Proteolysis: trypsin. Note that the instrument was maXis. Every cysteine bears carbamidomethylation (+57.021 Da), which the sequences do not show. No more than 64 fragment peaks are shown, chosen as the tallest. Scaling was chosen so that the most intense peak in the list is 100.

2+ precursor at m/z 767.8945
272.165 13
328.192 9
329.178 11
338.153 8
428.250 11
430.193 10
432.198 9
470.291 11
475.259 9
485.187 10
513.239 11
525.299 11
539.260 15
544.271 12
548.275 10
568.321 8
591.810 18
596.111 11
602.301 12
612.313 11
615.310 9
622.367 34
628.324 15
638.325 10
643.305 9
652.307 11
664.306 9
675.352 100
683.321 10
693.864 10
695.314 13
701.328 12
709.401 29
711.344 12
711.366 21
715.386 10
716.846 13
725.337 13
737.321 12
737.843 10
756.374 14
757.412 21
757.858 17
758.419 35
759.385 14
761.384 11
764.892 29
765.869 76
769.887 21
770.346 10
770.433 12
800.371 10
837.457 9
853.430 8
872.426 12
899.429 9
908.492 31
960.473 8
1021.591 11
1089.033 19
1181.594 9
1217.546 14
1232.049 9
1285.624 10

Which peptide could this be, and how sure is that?
GQPACLAQSPQLHK - 99%

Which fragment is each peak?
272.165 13 unknown
328.192 9 unknown
329.178 11 unknown
338.153 8 unknown
428.250 11 unknown
430.193 10 unknown
432.198 9 unknown
470.291 11 unknown
475.259 9 unknown
485.187 10 unknown
513.239 11 unknown
525.299 11 unknown
539.260 15 unknown
544.271 12 unknown
548.275 10 unknown
568.321 8 unknown
591.810 18 unknown
596.111 11 unknown
602.301 12 unknown
612.313 11 unknown
615.310 9 unknown
622.367 34 y_5
628.324 15 unknown
638.325 10 unknown
643.305 9 unknown
652.307 11 unknown
664.306 9 unknown
675.352 100 y_12++
683.321 10 unknown
693.864 10 unknown
695.314 13 unknown
701.328 12 unknown
709.401 29 y_6
711.344 12 unknown
711.366 21 unknown
715.386 10 unknown
716.846 13 unknown
725.337 13 unknown
737.321 12 unknown
737.843 10 unknown
756.374 14 unknown
757.412 21 unknown
757.858 17 unknown
758.419 35 unknown
759.385 14 precursor-NH3++
761.384 11 unknown
764.892 29 unknown
765.869 76 unknown
769.887 21 unknown
770.346 10 unknown
770.433 12 unknown
800.371 10 unknown
837.457 9 y_7
853.430 8 unknown
872.426 12 unknown
899.429 9 unknown
908.492 31 y_8
960.473 8 unknown
1021.591 11 unknown
1089.033 19 unknown
1181.594 9 unknown
1217.546 14 unknown
1232.049 9 unknown
1285.624 10 unknown

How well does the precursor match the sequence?
That is an error of +1.5 ppm, since the calculated m/z is 767.8934.